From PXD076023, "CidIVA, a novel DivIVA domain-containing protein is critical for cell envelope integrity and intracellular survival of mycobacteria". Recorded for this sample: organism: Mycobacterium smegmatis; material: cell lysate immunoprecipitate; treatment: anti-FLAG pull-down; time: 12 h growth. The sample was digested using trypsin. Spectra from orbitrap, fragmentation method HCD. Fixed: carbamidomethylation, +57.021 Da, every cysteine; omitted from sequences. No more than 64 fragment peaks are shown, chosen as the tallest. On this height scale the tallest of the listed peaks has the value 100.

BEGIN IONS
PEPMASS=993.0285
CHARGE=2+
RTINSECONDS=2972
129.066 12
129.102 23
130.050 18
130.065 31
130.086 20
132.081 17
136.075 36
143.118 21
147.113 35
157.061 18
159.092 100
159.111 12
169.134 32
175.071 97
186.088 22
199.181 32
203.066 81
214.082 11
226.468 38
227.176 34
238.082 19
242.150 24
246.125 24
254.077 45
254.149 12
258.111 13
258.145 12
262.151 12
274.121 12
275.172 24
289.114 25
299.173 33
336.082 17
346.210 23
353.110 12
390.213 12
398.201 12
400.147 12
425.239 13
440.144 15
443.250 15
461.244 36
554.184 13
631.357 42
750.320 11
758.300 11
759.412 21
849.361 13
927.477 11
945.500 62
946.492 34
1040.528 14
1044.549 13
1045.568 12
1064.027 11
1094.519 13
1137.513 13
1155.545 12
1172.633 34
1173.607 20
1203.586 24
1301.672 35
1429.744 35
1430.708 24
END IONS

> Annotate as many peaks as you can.
- Imm-W, 159.09
- y8, 945.50
- y6, 631.36
- y4, 461.24
- y12, 1429.74
- y11, 1301.67
- b2, 227.18
- y10, 1172.63
- internal-QGI, 299.17
- a2, 199.18
- internal-GIA, 242.15
- y7, 759.41
- b4, 443.25
- y9, 1044.55
- b4-H2O, 425.24
- y2, 262.15
- y3, 390.21
- y8-H2O, 927.48

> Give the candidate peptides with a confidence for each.
#1 LIESLQEQVWQGIAQSR, secure